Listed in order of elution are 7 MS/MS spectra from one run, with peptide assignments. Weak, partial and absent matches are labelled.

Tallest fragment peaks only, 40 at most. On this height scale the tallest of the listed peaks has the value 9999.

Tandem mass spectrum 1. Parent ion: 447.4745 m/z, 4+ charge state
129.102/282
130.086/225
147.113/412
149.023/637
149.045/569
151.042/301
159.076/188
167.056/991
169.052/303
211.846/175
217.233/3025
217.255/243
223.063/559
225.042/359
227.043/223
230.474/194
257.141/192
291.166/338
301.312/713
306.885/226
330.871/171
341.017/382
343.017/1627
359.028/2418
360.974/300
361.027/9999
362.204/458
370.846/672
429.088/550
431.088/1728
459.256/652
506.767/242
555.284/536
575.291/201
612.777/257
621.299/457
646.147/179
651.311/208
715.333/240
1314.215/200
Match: DSRLQDQRQNSPAGSK, fairly confident, 90%
Mods: none
Theoretical neutral mass: 1785.8718 Da
Mass error: -1.6 ppm
Share of listed intensity explained: 11%
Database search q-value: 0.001
Protein match: Ataxin-2 (Atxn2, O70305)
Neutral mass: 1785.869 Da
Labelled peaks:
129.102/282 <y1-H2O>
130.086/225 <y1-NH3>
147.113/412 <y1>
149.023/637 <unknown>
149.045/569 <unknown>
151.042/301 <unknown>
159.076/188 <unknown>
167.056/991 <unknown>
169.052/303 <unknown>
211.846/175 <unknown>
217.233/3025 <unknown>
217.255/243 <unknown>
223.063/559 <unknown>
225.042/359 <unknown>
227.043/223 <unknown>
230.474/194 <unknown>
257.141/192 <unknown>
291.166/338 <y3>
301.312/713 <unknown>
306.885/226 <unknown>
330.871/171 <unknown>
341.017/382 <unknown>
343.017/1627 <unknown>
359.028/2418 <unknown>
360.974/300 <unknown>
361.027/9999 <unknown>
362.204/458 <y4>
370.846/672 <unknown>
429.088/550 <unknown>
431.088/1728 <unknown>
459.256/652 <y5>
506.767/242 <unknown>
555.284/536 <b9-H2O++>
575.291/201 <unknown>
612.777/257 <unknown>
621.299/457 <b10++>
646.147/179 <unknown>
651.311/208 <unknown>
715.333/240 <b6>
1314.215/200 <unknown>

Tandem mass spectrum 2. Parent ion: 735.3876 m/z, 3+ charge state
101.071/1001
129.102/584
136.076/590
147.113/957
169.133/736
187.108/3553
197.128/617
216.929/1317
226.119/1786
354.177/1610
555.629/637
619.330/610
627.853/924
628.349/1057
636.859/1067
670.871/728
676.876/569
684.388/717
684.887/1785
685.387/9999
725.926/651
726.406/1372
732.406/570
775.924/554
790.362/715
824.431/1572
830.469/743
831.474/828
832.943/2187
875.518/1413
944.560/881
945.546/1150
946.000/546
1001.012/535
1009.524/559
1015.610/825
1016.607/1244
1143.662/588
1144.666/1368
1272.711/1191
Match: QRIGLLGHPPHMNVNPQQPA, tentative, 60%
Neutral mass: 2203.141 Da
Labelled peaks:
101.071/1001 <a1>
129.102/584 <unknown>
136.076/590 <unknown>
147.113/957 <unknown>
169.133/736 <unknown>
187.108/3553 <y2>
197.128/617 <unknown>
216.929/1317 <unknown>
226.119/1786 <unknown>
354.177/1610 <int PQQ>
555.629/637 <unknown>
619.330/610 <unknown>
627.853/924 <unknown>
628.349/1057 <unknown>
636.859/1067 <unknown>
670.871/728 <unknown>
676.876/569 <unknown>
684.388/717 <unknown>
684.887/1785 <unknown>
685.387/9999 <unknown>
725.926/651 <unknown>
726.406/1372 <unknown>
732.406/570 <unknown>
775.924/554 <b14++>
790.362/715 <unknown>
824.431/1572 <b15-NH3++>
830.469/743 <unknown>
831.474/828 <unknown>
832.943/2187 <b15++>
875.518/1413 <b8>
944.560/881 <unknown>
945.546/1150 <unknown>
946.000/546 <unknown>
1001.012/535 <b18-NH3++>
1009.524/559 <b18++>
1015.610/825 <unknown>
1016.607/1244 <unknown>
1143.662/588 <unknown>
1144.666/1368 <unknown>
1272.711/1191 <unknown>

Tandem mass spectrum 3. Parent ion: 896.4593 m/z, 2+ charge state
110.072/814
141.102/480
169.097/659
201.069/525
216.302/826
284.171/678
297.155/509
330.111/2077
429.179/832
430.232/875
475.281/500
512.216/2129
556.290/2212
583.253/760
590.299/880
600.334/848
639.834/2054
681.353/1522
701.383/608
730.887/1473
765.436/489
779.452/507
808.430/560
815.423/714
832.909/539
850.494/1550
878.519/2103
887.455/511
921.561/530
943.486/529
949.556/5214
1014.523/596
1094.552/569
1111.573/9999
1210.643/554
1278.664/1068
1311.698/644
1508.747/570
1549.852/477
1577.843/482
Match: [Gln->pyro-Glu]-QRLQALDTGWNELHK, tentative, 60%
Neutral mass: 1790.904 Da
Labelled peaks:
110.072/814 <immonium H>
141.102/480 <unknown>
169.097/659 <unknown>
201.069/525 <unknown>
216.302/826 <unknown>
284.171/678 <y2>
297.155/509 <unknown>
330.111/2077 <unknown>
429.179/832 <unknown>
430.232/875 <unknown>
475.281/500 <unknown>
512.216/2129 <unknown>
556.290/2212 <unknown>
583.253/760 <unknown>
590.299/880 <unknown>
600.334/848 <unknown>
639.834/2054 <unknown>
681.353/1522 <unknown>
701.383/608 <unknown>
730.887/1473 <unknown>
765.436/489 <unknown>
779.452/507 <unknown>
808.430/560 <b7>
815.423/714 <unknown>
832.909/539 <unknown>
850.494/1550 <unknown>
878.519/2103 <unknown>
887.455/511 <parent-H2O++>
921.561/530 <unknown>
943.486/529 <unknown>
949.556/5214 <unknown>
1014.523/596 <unknown>
1094.552/569 <unknown>
1111.573/9999 <unknown>
1210.643/554 <unknown>
1278.664/1068 <unknown>
1311.698/644 <unknown>
1508.747/570 <b13>
1549.852/477 <unknown>
1577.843/482 <unknown>

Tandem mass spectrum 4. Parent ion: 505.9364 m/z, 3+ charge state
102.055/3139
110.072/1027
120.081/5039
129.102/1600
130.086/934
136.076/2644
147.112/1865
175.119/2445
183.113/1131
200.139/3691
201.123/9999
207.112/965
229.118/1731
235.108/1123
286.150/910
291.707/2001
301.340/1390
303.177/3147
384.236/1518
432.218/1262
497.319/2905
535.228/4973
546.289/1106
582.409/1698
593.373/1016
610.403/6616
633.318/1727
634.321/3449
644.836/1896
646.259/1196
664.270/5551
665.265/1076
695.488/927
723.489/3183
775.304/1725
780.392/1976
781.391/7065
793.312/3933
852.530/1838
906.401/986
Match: NIRLLLEECEQR, confident, 99%
Mods: none
Theoretical neutral mass: 1514.7875 Da
Mass error: -0.1 ppm
Share of listed intensity explained: 53%
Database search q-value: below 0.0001
Protein match: Microtubule-actin cross-linking factor 1, isoforms 1/2/3/4 (Macf1, Q9QXZ0)
Neutral mass: 1514.787 Da
Labelled peaks:
102.055/3139 <immonium E>
110.072/1027 <unknown>
120.081/5039 <unknown>
129.102/1600 <unknown>
130.086/934 <unknown>
136.076/2644 <unknown>
147.112/1865 <unknown>
175.119/2445 <y1>
183.113/1131 <unknown>
200.139/3691 <a2>
201.123/9999 <unknown>
207.112/965 <unknown>
229.118/1731 <unknown>
235.108/1123 <unknown>
286.150/910 <y2-NH3>
291.707/2001 <unknown>
301.340/1390 <unknown>
303.177/3147 <y2>
384.236/1518 <b3>
432.218/1262 <y3>
497.319/2905 <b4>
535.228/4973 <y4>
546.289/1106 <unknown>
582.409/1698 <a5>
593.373/1016 <b5-NH3>
610.403/6616 <b5>
633.318/1727 <unknown>
634.321/3449 <unknown>
644.836/1896 <y10++>
646.259/1196 <y5-H2O>
664.270/5551 <y5>
665.265/1076 <unknown>
695.488/927 <a6>
723.489/3183 <b6>
775.304/1725 <y6-H2O>
780.392/1976 <unknown>
781.391/7065 <unknown>
793.312/3933 <y6>
852.530/1838 <b7>
906.401/986 <y7>

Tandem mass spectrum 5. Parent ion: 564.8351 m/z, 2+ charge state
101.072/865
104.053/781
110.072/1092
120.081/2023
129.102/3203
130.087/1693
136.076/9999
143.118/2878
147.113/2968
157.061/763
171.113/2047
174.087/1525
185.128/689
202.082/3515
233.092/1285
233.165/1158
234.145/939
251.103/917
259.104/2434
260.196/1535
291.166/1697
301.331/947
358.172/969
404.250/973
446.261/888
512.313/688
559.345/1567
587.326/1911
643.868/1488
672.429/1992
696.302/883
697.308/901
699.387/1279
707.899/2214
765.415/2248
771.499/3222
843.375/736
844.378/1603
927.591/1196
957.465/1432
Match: NSGVVILADLK, confident, 99%
Mods: none
Theoretical neutral mass: 1127.6550 Da
Mass error: +0.6 ppm
Share of listed intensity explained: 38%
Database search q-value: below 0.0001
Protein match: Copine-7 (Cpne7, Q0VE82)
Neutral mass: 1127.656 Da
Labelled peaks:
101.072/865 <unknown>
104.053/781 <unknown>
110.072/1092 <unknown>
120.081/2023 <unknown>
129.102/3203 <y1-H2O>
130.087/1693 <y1-NH3>
136.076/9999 <unknown>
143.118/2878 <unknown>
147.113/2968 <y1>
157.061/763 <unknown>
171.113/2047 <unknown>
174.087/1525 <a2>
185.128/689 <unknown>
202.082/3515 <b2>
233.092/1285 <unknown>
233.165/1158 <unknown>
234.145/939 <unknown>
251.103/917 <unknown>
259.104/2434 <b3>
260.196/1535 <y2>
291.166/1697 <unknown>
301.331/947 <unknown>
358.172/969 <b4>
404.250/973 <unknown>
446.261/888 <y4>
512.313/688 <unknown>
559.345/1567 <y5>
587.326/1911 <unknown>
643.868/1488 <unknown>
672.429/1992 <y6>
696.302/883 <unknown>
697.308/901 <unknown>
699.387/1279 <unknown>
707.899/2214 <unknown>
765.415/2248 <unknown>
771.499/3222 <y7>
843.375/736 <unknown>
844.378/1603 <unknown>
927.591/1196 <y9>
957.465/1432 <unknown>

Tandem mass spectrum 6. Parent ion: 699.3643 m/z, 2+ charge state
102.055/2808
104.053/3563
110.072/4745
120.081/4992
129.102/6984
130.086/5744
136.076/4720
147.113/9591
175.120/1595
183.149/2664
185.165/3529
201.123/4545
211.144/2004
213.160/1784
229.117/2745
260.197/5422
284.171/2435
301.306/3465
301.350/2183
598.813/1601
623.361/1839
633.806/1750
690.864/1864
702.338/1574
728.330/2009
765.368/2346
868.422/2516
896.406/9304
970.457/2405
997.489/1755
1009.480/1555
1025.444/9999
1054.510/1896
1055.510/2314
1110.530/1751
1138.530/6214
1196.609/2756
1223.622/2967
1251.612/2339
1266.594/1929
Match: RWGFSFDEILK, fairly confident, 90%
Mods: none
Theoretical neutral mass: 1396.7139 Da
Mass error: +0.1 ppm
Share of listed intensity explained: 49%
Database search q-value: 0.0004
Protein match: Regulator of G-protein signaling 6 (Rgs6, Q9Z2H2)
Neutral mass: 1396.714 Da
Labelled peaks:
102.055/2808 <immonium E>
104.053/3563 <unknown>
110.072/4745 <unknown>
120.081/4992 <immonium F>
129.102/6984 <y1-H2O>
130.086/5744 <y1-NH3>
136.076/4720 <unknown>
147.113/9591 <y1>
175.120/1595 <unknown>
183.149/2664 <unknown>
185.165/3529 <unknown>
201.123/4545 <unknown>
211.144/2004 <unknown>
213.160/1784 <unknown>
229.117/2745 <unknown>
260.197/5422 <y2>
284.171/2435 <unknown>
301.306/3465 <unknown>
301.350/2183 <unknown>
598.813/1601 <unknown>
623.361/1839 <unknown>
633.806/1750 <unknown>
690.864/1864 <unknown>
702.338/1574 <unknown>
728.330/2009 <unknown>
765.368/2346 <unknown>
868.422/2516 <unknown>
896.406/9304 <b7>
970.457/2405 <unknown>
997.489/1755 <unknown>
1009.480/1555 <unknown>
1025.444/9999 <b8>
1054.510/1896 <unknown>
1055.510/2314 <unknown>
1110.530/1751 <a9>
1138.530/6214 <b9>
1196.609/2756 <unknown>
1223.622/2967 <a10>
1251.612/2339 <b10>
1266.594/1929 <unknown>

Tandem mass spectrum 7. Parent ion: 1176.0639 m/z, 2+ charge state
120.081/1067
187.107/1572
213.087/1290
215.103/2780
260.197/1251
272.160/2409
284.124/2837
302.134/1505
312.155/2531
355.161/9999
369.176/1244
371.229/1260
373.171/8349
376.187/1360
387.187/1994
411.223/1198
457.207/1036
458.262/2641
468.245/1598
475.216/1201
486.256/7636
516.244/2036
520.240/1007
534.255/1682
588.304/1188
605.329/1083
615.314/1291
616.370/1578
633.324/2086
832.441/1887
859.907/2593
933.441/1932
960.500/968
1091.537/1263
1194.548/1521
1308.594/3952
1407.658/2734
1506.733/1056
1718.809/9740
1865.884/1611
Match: DVSALFPDVVNCMQTDNLELK, confident, 99%
Mods: none
Theoretical neutral mass: 2350.1185 Da
Mass error: -2.2 ppm
Share of listed intensity explained: 87%
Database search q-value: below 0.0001
Protein match: AP-1 complex subunit beta-1 (Ap1b1, O35643)
Neutral mass: 2350.113 Da
Labelled peaks:
120.081/1067 <immonium F>
187.107/1572 <a2>
213.087/1290 <int PD>
215.103/2780 <b2>
260.197/1251 <y2>
272.160/2409 <int SAL>
284.124/2837 <b3-H2O>
302.134/1505 <b3>
312.155/2531 <int PDV>
355.161/9999 <b4-H2O>
369.176/1244 <unknown>
371.229/1260 <y3-H2O>
373.171/8349 <b4>
376.187/1360 <unknown>
387.187/1994 <unknown>
411.223/1198 <int PDVV>
457.207/1036 <unknown>
458.262/2641 <a5>
468.245/1598 <b5-H2O>
475.216/1201 <unknown>
486.256/7636 <b5>
516.244/2036 <unknown>
520.240/1007 <unknown>
534.255/1682 <unknown>
588.304/1188 <unknown>
605.329/1083 <a6>
615.314/1291 <b6-H2O>
616.370/1578 <y5>
633.324/2086 <b6>
832.441/1887 <y7>
859.907/2593 <y15++>
933.441/1932 <y16++>
960.500/968 <y8>
1091.537/1263 <y9>
1194.548/1521 <y10>
1308.594/3952 <y11>
1407.658/2734 <y12>
1506.733/1056 <y13>
1718.809/9740 <y15>
1865.884/1611 <y16>

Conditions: The sample derives from Mus musculus. The sample: strain: C57BL/10J; extract: SDS lysate, MED FASP LysC and trypsin digest. The peptides result from digestion with trypsin. Fragment spectra were generated by HCD and measured on Q Exactive HF.